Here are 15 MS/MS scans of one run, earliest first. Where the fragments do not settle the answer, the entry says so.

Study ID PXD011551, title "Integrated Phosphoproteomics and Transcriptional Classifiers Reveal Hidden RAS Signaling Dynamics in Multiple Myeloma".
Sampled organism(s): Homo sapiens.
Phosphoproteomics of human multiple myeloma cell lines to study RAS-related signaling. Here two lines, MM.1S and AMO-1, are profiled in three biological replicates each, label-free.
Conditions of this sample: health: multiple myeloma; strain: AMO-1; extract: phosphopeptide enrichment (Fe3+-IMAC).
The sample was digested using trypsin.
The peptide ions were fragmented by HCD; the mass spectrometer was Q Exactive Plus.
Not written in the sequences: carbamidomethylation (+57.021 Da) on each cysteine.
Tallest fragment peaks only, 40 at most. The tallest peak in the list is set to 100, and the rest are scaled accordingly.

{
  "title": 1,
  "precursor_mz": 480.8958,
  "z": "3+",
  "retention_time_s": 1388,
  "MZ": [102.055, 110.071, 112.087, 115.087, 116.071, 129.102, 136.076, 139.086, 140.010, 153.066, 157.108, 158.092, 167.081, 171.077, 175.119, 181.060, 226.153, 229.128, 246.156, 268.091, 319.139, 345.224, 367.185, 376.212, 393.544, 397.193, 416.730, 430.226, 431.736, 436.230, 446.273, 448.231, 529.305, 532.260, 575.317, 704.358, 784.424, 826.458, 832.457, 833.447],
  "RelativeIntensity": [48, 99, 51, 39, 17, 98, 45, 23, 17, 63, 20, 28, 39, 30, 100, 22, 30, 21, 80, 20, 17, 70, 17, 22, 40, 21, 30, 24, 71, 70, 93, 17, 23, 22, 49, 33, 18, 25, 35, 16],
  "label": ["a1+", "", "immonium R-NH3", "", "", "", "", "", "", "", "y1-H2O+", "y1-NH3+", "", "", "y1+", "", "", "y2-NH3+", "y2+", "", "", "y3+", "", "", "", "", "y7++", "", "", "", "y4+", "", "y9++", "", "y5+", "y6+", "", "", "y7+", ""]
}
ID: ESS(ph)PKKEETVAR [likely]; or ES(ph)SPKKEETVAR [unlikely]
The doubt is over which residue is modified.
From protein: Male-specific lethal 1 homolog (MSL1, Q68DK7)

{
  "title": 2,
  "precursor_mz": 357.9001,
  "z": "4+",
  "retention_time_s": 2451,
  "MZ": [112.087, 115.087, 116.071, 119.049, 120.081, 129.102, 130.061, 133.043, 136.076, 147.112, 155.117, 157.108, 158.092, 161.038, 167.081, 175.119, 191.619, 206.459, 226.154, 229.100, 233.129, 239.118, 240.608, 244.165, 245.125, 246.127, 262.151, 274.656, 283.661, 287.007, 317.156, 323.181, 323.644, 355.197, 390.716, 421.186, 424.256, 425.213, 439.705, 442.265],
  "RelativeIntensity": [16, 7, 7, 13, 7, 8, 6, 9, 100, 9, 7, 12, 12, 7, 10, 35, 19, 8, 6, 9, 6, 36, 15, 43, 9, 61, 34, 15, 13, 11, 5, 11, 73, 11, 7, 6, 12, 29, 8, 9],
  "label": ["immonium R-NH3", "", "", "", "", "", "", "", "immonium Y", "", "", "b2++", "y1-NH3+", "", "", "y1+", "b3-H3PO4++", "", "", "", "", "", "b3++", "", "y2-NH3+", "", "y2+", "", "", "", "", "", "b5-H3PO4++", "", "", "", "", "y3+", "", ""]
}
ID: RRS(ph)PS(ph)PYYSR [likely]; or RRS(ph)PSPY(ph)YSR [unlikely]
The doubt is over which residue is modified.

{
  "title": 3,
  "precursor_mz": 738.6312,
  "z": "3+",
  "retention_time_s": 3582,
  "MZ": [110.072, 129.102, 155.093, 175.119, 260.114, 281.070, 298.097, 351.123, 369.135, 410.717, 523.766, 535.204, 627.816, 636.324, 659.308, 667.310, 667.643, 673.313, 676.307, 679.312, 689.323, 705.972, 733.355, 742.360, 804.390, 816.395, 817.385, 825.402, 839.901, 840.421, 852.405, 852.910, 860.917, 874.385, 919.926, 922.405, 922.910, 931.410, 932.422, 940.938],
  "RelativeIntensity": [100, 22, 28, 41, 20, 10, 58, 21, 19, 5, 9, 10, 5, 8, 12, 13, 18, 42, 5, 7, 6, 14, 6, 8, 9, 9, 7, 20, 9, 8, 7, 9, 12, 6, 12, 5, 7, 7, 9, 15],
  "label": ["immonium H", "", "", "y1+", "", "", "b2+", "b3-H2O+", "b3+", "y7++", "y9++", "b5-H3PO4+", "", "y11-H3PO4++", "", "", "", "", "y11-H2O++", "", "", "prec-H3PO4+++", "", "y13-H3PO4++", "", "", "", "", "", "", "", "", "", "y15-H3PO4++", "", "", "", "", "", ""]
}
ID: HCAPS(ph)PDRS(ph)PELSSSRDR [probable]
From protein: RNA-binding protein 15 (RBM15, Q96T37)

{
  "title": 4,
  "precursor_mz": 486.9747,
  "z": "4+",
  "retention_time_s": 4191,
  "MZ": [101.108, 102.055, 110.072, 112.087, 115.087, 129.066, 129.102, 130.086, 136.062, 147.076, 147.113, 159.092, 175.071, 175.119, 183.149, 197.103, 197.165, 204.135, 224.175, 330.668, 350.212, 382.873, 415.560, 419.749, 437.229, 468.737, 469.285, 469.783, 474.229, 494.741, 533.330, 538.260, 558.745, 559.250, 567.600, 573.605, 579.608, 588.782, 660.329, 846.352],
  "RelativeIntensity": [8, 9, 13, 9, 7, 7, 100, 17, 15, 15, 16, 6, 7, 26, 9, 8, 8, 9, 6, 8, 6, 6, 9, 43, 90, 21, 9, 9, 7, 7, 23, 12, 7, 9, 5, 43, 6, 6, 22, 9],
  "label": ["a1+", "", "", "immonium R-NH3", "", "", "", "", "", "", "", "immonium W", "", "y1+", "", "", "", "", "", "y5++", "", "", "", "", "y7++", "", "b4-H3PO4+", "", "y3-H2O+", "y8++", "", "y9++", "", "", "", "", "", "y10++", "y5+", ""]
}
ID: KTRT(ph)DSTSDGRPAWMR [unlikely]; or KTRTDS(ph)TSDGRPAWMR [unlikely]; or KT(ph)RTDSTSDGRPAWMR [unlikely]
The doubt is over which residue is modified.
From protein: Cytoplasmic dynein 1 heavy chain 1 (DYNC1H1, Q14204)

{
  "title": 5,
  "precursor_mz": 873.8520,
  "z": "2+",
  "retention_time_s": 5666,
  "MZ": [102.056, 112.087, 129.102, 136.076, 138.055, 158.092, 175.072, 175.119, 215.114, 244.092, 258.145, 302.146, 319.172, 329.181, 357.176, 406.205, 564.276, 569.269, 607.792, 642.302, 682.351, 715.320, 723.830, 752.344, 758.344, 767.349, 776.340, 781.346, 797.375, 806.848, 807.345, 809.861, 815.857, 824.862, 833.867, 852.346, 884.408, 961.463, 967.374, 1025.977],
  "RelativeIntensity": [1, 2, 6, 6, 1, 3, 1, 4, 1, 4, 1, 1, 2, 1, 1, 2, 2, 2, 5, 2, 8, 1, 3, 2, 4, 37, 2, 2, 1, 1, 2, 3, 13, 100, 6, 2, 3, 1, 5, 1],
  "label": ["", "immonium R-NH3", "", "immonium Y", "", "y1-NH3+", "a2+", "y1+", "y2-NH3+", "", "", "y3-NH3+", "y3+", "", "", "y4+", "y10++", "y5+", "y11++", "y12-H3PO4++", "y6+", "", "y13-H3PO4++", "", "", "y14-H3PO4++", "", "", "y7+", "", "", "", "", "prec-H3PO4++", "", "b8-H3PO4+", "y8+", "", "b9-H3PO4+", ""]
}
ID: DSYS(ph)SSRSDLYSSGR [probable]
From protein: RNA-binding motif protein, X chromosome (RBMX, P38159)

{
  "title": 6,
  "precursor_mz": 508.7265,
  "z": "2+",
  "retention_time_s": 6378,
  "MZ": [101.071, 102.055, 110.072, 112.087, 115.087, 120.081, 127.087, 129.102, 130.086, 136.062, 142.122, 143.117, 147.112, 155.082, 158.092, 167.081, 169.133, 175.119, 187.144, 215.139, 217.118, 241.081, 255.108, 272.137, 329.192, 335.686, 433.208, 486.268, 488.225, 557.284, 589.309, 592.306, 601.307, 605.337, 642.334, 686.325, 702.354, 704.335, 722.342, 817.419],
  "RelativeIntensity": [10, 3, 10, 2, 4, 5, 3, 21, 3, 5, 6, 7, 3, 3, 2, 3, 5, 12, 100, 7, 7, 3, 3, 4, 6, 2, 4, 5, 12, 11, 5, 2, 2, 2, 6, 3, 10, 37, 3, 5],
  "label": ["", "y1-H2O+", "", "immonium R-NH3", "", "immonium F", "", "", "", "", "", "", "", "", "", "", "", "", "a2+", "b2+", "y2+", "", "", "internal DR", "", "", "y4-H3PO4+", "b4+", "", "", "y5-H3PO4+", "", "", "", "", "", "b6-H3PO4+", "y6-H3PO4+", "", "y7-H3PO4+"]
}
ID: TIDRFS(ph)PT [confident]
From protein: Hypermethylated in cancer 1 protein (HIC1, Q14526)

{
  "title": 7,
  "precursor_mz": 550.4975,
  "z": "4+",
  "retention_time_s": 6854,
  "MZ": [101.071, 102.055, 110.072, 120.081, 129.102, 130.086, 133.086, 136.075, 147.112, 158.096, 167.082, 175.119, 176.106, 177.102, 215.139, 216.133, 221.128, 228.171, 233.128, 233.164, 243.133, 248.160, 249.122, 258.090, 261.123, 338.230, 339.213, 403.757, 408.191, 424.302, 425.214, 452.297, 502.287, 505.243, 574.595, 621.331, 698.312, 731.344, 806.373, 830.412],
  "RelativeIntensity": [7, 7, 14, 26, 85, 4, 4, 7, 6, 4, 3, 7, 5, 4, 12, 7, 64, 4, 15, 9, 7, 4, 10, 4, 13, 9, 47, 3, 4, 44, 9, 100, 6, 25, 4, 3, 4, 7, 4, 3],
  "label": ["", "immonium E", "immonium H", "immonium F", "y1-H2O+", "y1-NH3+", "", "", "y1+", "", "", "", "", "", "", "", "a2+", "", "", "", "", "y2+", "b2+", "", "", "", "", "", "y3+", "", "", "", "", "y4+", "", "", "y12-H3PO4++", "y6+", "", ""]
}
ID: TFLESKEELSHS(ph)PEPCTK [likely]; or TFLESKEELS(ph)HSPEPCTK [unlikely]
The doubt is over which residue is modified.
From protein: Lysine-specific demethylase 5C (KDM5C, P41229)

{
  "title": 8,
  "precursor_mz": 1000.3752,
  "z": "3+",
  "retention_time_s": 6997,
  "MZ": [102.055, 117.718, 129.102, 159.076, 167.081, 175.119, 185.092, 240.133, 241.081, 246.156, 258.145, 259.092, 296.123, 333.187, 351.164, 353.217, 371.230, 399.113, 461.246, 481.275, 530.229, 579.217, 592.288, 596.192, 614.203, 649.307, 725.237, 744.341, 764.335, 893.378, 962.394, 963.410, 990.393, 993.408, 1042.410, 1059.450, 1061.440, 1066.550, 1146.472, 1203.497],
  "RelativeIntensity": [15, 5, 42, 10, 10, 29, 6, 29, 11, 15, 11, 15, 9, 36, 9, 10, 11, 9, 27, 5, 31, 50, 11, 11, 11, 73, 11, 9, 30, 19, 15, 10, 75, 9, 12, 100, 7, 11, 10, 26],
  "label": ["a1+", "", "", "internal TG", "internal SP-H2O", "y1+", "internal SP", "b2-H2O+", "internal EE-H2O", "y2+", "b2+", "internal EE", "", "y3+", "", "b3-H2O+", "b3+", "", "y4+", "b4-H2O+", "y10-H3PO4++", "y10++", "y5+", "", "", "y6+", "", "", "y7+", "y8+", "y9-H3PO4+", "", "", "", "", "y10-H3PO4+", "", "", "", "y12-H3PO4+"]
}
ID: EKLQEEGGGS(ph)DEEETGSPS(ph)EDGMQSAR [likely]; or EKLQEEGGGSDEEET(ph)GSPS(ph)EDGMQSAR [unlikely]
The doubt is over which residue is modified.
From protein: Periodic tryptophan protein 1 homolog (PWP1, Q13610)

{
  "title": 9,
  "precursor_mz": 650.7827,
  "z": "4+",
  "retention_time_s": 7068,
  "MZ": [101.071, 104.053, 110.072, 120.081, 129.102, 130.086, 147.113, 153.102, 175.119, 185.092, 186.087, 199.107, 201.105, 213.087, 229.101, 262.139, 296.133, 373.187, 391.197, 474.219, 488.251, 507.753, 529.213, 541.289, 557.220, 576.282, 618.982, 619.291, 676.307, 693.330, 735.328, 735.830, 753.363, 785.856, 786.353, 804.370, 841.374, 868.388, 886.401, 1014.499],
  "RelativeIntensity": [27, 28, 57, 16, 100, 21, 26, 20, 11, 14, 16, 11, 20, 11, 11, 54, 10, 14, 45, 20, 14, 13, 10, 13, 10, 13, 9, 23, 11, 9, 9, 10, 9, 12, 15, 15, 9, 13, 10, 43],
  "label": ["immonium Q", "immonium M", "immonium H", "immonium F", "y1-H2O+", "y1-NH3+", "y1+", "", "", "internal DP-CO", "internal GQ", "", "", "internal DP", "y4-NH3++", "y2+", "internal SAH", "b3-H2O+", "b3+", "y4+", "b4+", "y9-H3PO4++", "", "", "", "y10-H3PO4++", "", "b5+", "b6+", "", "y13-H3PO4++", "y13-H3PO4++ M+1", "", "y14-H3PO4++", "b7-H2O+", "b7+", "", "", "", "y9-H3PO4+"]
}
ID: KFDPMGQQTCSAHPARFS(ph)PDDK [confident]
From protein: H/ACA ribonucleoprotein complex subunit 3 (NOP10, Q9NPE3)

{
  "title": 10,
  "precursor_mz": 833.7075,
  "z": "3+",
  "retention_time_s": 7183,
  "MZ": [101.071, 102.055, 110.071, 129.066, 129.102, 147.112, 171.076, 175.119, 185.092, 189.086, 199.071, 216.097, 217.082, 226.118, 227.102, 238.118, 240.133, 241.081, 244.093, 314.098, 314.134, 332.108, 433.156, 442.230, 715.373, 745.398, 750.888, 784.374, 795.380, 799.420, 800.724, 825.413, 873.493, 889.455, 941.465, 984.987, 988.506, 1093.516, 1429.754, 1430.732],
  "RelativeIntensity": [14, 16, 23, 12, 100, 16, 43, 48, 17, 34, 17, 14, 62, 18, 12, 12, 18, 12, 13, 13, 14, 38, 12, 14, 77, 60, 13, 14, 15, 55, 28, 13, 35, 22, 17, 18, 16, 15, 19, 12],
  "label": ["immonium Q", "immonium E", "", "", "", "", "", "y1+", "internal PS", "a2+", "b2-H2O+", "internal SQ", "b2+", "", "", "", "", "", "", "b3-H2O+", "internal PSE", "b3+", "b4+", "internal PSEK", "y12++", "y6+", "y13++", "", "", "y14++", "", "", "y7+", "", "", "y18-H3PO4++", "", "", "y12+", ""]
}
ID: TDDTSSQS(ph)PAPSEKDKPSSWLR [likely]; or TDDTSS(ph)QSPAPSEKDKPSSWLR [unlikely]
The doubt is over which residue is modified.
From protein: Ski oncogene (SKI, P12755)

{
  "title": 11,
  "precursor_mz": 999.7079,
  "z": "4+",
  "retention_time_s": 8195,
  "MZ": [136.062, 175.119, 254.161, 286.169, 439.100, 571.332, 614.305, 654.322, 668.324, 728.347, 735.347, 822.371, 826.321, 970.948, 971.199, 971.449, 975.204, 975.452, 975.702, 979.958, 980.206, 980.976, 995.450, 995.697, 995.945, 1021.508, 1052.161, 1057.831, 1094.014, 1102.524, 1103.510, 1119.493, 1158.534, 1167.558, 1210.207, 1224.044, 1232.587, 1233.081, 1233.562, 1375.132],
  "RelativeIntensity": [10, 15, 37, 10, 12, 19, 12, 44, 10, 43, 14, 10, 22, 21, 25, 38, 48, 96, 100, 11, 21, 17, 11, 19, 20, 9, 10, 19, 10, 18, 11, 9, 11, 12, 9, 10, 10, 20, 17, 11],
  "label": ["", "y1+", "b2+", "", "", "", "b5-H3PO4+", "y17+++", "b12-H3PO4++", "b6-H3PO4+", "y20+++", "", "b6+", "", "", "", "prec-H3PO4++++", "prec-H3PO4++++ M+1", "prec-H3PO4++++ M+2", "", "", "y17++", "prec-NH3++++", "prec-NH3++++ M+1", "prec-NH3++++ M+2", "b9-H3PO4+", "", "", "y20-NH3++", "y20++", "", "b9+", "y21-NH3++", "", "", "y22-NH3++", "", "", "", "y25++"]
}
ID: RPQYS(ph)NPPVQGEVMEGADNQGAGEQGRPVRQNMYR [probable]
From protein: Y-box-binding protein 1 (YBX1, P67809)

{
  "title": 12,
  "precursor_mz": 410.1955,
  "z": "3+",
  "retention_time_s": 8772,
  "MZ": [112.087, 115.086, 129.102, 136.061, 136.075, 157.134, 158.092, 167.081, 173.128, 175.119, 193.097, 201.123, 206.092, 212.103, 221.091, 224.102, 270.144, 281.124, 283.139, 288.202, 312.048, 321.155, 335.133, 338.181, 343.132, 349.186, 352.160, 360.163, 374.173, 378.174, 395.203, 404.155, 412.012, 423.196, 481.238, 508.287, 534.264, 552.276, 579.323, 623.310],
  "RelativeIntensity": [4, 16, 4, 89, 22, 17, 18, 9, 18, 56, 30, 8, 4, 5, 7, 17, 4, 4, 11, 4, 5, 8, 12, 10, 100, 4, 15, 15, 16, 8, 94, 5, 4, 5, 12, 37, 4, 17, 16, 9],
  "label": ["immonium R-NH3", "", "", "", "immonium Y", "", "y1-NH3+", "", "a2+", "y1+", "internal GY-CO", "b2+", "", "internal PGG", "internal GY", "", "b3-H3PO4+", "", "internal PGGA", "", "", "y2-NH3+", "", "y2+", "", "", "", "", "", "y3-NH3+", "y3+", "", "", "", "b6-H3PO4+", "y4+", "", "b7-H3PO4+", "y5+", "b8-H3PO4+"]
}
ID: SLS(ph)PGGAALGYR [probable]
From protein: RNA-binding protein 15 (RBM15, Q96T37)

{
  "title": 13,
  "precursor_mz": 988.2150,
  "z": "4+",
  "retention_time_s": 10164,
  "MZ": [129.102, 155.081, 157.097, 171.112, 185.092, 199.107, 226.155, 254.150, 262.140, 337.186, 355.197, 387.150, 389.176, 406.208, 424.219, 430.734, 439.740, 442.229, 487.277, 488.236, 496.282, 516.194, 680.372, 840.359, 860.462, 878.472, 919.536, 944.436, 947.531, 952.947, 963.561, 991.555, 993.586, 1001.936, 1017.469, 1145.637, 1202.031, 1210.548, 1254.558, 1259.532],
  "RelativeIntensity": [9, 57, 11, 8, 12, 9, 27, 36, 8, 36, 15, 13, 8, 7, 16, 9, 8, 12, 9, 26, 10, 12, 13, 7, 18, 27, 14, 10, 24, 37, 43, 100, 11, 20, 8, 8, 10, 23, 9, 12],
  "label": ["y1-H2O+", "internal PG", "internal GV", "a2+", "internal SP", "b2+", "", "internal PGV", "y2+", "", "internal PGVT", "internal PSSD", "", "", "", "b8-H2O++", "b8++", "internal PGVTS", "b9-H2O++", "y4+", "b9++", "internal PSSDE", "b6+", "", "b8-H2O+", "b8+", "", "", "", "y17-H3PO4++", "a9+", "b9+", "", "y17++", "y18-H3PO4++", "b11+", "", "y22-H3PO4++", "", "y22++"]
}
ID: TPPRDLPTIPGVTSPSSDEPPMEASQSHLRNS(ph)PEDK [likely]; or TPPRDLPTIPGVTSPSSDEPPMEASQS(ph)HLRNSPEDK [unlikely]; or TPPRDLPTIPGVTSPSSDEPPMEAS(ph)QSHLRNSPEDK [unlikely]
The doubt is over which residue is modified.
From protein: Eukaryotic translation initiation factor 4E-binding protein 1 (EIF4EBP1, Q13541)

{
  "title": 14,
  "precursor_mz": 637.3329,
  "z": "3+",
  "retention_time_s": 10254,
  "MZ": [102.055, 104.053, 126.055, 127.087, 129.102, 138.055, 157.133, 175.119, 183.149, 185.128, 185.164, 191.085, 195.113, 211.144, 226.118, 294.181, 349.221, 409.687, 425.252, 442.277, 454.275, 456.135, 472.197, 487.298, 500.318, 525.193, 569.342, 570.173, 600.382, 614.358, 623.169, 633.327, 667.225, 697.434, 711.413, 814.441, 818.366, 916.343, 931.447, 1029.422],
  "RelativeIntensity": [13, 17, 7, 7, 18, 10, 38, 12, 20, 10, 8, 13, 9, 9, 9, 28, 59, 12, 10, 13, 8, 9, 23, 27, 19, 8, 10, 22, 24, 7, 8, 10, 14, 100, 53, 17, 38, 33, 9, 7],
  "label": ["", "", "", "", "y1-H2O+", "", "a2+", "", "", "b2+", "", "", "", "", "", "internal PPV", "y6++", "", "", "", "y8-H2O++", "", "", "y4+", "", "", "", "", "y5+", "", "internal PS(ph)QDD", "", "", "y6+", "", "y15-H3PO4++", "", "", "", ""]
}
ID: ALPPVPS(ph)QDDIPLSRPK [probable]
From protein: Transmembrane protein 237 (TMEM237, Q96Q45)

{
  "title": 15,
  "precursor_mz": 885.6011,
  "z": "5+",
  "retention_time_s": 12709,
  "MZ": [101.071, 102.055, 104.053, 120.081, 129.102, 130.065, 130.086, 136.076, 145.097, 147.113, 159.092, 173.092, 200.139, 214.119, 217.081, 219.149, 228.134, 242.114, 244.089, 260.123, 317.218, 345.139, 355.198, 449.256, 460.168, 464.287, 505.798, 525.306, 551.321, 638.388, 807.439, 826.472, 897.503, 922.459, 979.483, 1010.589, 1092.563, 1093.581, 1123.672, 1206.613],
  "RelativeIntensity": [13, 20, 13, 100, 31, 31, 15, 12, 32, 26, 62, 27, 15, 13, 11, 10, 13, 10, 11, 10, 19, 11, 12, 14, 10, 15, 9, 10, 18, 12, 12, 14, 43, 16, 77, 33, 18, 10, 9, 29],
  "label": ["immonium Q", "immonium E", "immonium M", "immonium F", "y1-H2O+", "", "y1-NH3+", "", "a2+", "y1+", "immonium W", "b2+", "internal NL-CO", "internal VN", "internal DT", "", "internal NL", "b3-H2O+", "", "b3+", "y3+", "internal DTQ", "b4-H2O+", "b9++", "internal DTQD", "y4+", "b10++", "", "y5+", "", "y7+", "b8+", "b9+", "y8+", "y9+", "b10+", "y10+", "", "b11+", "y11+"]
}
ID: TASIKPEVALLDTQDMENMS(ph)DDDGWEFVNLGDQQSFGIK [possible]; or TASIKPEVALLDT(ph)QDMENMSDDDGWEFVNLGDQQSFGIK [possible]
The doubt is over which residue is modified.
From protein: Importin-5 (IPO5, O00410)